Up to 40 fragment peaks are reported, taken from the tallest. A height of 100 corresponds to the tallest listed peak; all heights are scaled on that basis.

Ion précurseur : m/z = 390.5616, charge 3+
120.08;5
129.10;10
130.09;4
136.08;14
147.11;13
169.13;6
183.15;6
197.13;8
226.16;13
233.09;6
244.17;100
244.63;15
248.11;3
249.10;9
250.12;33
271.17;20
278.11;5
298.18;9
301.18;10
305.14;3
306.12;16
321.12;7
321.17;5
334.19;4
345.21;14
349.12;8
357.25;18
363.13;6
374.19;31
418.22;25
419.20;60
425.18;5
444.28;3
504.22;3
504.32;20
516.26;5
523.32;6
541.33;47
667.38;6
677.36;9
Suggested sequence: (-17.03)-QHGIPIPVTPK
Reliability: 99%
Other contenders: none
Elemental formula: C55H88N14O14
Mass error: +2.2 ppm
Bond coverage: 9 of 10
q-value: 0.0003
Species: Rattus norvegicus
Neutral mass: 1168.663 Da
Residues the ladder does not order: Q1-H2
Assignments:
129.10 → y1-H2O
130.09 → y1-NH3
147.11 → y1
169.13 → int. PV-CO
197.13 → int. PV
226.16 → y2-H2O
244.17 → y2
249.10 → b2
250.12 → b5-NH3++
271.17 → y5++
298.18 → int. PVT
306.12 → b3
345.21 → y3
419.20 → b4
444.28 → y4
516.26 → b5
523.32 → y5-H2O
541.33 → y5

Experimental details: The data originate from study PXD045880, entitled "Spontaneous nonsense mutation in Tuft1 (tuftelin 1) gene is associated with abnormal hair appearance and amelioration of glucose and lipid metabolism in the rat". Sample organism: Rattus norvegicus. The sample: strain: BXH6 recombinant inbred; material: liver; genotype: Tuft1 nonsense mutant. Digestion protease: trypsin. Fragmentation by HCD; spectra measured on Orbitrap Exploris 480.